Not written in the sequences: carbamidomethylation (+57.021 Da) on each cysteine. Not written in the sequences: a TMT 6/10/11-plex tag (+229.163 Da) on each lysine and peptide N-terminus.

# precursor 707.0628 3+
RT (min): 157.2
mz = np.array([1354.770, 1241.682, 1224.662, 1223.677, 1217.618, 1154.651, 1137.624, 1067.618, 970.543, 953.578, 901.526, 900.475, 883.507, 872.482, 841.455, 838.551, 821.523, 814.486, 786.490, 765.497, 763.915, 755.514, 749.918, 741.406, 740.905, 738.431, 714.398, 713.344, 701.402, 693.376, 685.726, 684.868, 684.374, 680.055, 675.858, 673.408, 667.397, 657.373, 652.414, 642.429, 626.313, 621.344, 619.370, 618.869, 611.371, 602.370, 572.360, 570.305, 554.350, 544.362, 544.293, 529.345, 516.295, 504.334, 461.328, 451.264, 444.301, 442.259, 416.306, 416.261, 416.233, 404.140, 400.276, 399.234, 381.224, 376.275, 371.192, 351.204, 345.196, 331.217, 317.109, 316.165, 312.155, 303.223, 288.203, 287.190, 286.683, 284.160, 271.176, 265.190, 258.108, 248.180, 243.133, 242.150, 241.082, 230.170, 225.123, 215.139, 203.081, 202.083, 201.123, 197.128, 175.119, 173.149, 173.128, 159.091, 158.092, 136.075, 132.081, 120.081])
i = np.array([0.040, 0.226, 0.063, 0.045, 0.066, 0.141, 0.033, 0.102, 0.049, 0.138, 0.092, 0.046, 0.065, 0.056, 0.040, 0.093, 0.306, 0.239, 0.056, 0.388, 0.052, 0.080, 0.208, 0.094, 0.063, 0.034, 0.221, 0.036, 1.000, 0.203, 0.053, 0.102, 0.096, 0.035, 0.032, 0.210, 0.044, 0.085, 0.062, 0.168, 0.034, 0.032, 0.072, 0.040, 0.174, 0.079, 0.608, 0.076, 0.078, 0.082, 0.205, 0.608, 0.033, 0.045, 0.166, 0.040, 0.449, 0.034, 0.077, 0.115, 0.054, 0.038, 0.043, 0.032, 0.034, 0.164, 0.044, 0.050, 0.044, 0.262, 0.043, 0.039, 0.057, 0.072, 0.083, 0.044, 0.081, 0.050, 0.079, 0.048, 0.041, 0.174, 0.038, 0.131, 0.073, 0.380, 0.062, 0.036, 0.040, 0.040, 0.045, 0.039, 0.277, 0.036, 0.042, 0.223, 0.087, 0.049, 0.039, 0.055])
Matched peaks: 175.119 y1, 288.203 y2, 416.261 y3, 529.345 y4, 642.429 y5, 755.514 y6, 331.217 b1, 444.301 b2, 572.360 b3, 701.402 b4, 814.486 b5, 901.526 b6, 1217.618 b9, 158.092 y1-NH3, 271.176 y2-NH3, 399.234 y3-NH3, 838.551 y7-CH4SO, 953.578 y8-CH4SO, 1067.618 y9-CH4SO, 1154.651 y10-CH4SO, 1241.682 y11-CH4SO, 1354.770 y12-CH4SO, 554.350 b3-H2O, 684.374 b4-NH3, 883.507 b6-H2O, 970.543 b7-H2O, 303.223 a1, 416.306 a2, 544.362 a3, 673.408 a4, 786.490 a5, 685.726 p-CH4SO^3+, 173.128 int. LS-CO, 201.123 int. LS, 202.083 int. SN, 215.139 int. EL-CO, 225.123 int. EL-H2O, 242.150 int. LQ, 243.133 int. EL, 258.108 int. QE, 317.109 int. SND, 371.192 int. LQE, 404.140 int. SSND, 230.170 intact tag
Leading candidate: TLQELSSNDM(ox)LLLQLR (prob. 90%)
Modified residues: oxidation on M10
Chemical formula: C88[13C]4H160N23[15N]O30S
Theoretical neutral mass: 2118.1557 Da
Precursor error: +5.1 ppm
Intensity explained: 59%
Bond coverage: 13 of 15
Protein: ARL14 effector protein (ARL14EP, Q8N8R7)
Location: 30-45
Organism: Homo sapiens

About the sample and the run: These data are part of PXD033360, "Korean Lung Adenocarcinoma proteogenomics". Taxonomy: Homo sapiens. Sample conditions: material: lung tissue; clinical group: never-smoker lung adenocarcinoma without EGFR or ALK alteration; extract: tryptic peptides, high-pH reversed-phase fraction, global proteome; fraction: 8. Digest: trypsin. Tandem mass spectra were obtained on Q Exactive by means of HCD fragmentation.